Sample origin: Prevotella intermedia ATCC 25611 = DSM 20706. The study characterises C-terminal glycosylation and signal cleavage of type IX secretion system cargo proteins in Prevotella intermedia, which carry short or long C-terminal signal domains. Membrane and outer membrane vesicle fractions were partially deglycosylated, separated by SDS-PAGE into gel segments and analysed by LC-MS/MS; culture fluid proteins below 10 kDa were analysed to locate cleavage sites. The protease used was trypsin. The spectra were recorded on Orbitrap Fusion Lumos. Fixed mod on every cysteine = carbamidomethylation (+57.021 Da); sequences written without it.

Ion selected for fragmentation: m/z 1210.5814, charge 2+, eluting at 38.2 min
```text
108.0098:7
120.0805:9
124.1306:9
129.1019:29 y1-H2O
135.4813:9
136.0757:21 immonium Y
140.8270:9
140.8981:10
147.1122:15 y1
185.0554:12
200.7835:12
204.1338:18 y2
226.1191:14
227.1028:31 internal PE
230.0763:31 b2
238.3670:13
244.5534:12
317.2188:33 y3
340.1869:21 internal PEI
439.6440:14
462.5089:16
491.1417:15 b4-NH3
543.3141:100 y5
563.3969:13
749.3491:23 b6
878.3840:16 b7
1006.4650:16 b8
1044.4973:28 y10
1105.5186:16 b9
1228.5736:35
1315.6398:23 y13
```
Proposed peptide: DNYDKIEQVATVSANNDPEIGK (prob. 0.90)
Elemental formula: C102H162N28O40; Precursor error: -0.9 ppm; Matched intensity: 69%; Bond coverage: 10 of 21; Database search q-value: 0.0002; Peptide ends: one end was not made by the enzyme